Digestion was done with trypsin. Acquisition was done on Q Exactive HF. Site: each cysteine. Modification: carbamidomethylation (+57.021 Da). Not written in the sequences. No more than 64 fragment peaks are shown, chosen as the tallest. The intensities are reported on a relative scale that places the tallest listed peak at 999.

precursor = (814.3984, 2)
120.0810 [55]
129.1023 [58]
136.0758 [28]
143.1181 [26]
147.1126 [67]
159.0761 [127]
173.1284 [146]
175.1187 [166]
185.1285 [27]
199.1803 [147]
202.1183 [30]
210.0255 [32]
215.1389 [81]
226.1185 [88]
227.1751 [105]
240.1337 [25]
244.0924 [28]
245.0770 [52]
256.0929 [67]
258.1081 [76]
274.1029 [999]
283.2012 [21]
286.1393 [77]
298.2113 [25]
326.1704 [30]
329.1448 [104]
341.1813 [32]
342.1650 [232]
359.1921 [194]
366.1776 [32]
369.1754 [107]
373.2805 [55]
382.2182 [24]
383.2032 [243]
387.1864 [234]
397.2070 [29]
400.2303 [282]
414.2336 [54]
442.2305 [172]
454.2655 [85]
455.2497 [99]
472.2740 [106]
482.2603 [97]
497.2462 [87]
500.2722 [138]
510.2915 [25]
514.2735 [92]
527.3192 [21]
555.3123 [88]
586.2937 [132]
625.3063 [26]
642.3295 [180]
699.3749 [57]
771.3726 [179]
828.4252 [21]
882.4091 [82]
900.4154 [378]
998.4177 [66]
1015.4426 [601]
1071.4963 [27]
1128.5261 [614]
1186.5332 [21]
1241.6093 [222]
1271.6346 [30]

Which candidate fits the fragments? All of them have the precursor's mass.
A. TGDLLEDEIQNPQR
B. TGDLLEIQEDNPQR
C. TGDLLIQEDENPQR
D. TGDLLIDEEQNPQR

TGDLLIDEEQNPQR, labeled D. Matches (b and y ions) = 10 for A, 9 for B, 10 for C and 13 for D.

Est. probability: 99%
Explained peaks: y(1) at 175.1187 | y(3) at 400.2303 | y(4) at 514.2735 | y(5) at 642.3295 | y(6) at 771.3726 | y(7) at 900.4154 | y(8) at 1015.4426 | y(9) at 1128.5261 | y(10) at 1241.6093 | b(2) at 159.0761 | b(3) at 274.1029 | b(4) at 387.1864 | b(5) at 500.2722 | y(3)-18 at 382.2182 | y(3)-17 at 383.2032 | y(4)-17 at 497.2462 | y(5)-17 at 625.3063 | y(7)-18 at 882.4091 | y(8)-17 at 998.4177 | b(3)-18 at 256.0929 | b(4)-18 at 369.1754 | b(5)-18 at 482.2603 | a(4) at 359.1921 | a(5) at 472.2740 | int LL-28 at 199.1803 | int PQ at 226.1185 | int LL at 227.1751 | int DE at 245.0770 | int EQ at 258.1081 | int GDL at 286.1393